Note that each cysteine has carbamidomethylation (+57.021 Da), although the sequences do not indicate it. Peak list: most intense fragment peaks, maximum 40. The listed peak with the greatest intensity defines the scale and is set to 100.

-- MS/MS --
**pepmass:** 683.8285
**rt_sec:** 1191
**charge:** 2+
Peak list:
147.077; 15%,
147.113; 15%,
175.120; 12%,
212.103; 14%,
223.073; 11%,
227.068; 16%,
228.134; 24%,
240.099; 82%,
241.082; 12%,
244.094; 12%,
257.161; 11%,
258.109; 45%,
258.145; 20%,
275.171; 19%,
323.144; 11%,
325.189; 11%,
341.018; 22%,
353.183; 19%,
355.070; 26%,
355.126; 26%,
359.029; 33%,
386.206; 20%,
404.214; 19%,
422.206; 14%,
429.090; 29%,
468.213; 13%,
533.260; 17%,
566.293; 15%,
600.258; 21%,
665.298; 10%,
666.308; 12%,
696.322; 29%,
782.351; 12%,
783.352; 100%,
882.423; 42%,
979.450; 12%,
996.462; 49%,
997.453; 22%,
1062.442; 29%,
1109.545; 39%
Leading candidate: EQLNVSYEEQK
P(correct): 99%
Chemical formula: C58H91N15O23
Precursor mass error: +0.9 ppm
Matched intensity: 61%
Bonds covered: 9 of 10
Assigned peaks: 147.113 y1, 275.171 y2, 404.214 y3, 533.260 y4, 696.322 y5, 783.352 y6, 882.423 y7, 996.462 y8, 1109.545 y9, 258.109 b2, 257.161 y2-H2O, 258.145 y2-NH3, 386.206 y3-H2O, 240.099 b2-H2O, 241.082 b2-NH3, 353.183 b3-H2O, 468.213 b4-NH3, 566.293 b5-H2O, 228.134 internal-LN

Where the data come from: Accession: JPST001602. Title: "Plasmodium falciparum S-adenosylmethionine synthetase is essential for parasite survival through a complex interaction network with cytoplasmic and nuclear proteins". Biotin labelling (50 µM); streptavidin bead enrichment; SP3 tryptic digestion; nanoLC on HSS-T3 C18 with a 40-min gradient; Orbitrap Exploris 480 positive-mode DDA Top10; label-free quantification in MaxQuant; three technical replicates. Conditions of this sample: organism: Plasmodium falciparum; strain: NF54; extract: streptavidin pull-down of biotinylated proteins; method: nanoLC-MS/MS Orbitrap Exploris 480 DDA positive mode. Proteins were proteolysed with trypsin. How were the ions fragmented? By HCD.